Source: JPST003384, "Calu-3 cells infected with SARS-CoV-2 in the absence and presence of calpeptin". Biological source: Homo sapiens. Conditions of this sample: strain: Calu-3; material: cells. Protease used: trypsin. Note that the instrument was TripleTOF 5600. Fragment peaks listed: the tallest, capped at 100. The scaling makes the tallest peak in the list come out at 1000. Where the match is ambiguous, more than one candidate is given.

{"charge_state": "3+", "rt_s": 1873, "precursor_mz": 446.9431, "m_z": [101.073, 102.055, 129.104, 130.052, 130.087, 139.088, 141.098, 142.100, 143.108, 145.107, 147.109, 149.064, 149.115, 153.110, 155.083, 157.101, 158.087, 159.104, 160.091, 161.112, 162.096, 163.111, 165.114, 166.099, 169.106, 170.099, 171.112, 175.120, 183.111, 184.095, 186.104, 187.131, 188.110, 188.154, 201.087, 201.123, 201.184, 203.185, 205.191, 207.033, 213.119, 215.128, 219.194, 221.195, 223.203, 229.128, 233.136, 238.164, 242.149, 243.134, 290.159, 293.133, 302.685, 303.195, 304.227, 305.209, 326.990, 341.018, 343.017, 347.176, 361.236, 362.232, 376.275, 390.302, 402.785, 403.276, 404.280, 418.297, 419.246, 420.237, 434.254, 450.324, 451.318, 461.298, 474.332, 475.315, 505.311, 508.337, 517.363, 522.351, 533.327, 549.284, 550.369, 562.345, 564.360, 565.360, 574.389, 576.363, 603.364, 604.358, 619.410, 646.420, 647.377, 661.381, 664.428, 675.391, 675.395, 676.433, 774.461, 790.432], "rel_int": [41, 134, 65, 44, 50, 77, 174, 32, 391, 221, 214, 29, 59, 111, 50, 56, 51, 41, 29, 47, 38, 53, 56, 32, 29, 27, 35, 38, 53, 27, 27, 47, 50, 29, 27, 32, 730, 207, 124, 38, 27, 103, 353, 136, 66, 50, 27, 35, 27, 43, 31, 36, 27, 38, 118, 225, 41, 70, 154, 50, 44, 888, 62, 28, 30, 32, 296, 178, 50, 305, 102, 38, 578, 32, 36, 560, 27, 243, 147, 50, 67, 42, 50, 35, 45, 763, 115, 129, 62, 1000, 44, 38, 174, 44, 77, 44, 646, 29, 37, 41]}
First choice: (+304.21)-GIEAVGGK(+304.21)
Confidence: 0.99
PTMs: an iTRAQ 8-plex tag on the N-terminus and an iTRAQ 8-plex tag on K8
Molecular formula: C45[13C]14H103N15[15N]2O17
Theoretical neutral mass: 1337.8128 Da
Precursor error: -4.0 ppm
Explained intensity: 43%
Bond coverage: 7 of 7
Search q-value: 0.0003
Organism: Homo sapiens
Peaks accounted for: b3 at 604.358, b1 at 362.232, y3 at 565.360, b4 at 675.395, y1 at 451.318, b2 at 475.315, y2 at 508.337, whole tag at 305.209, immonium E at 102.055, a3 at 576.363, y4 at 664.428, y4-H2O at 646.420, b5 at 774.461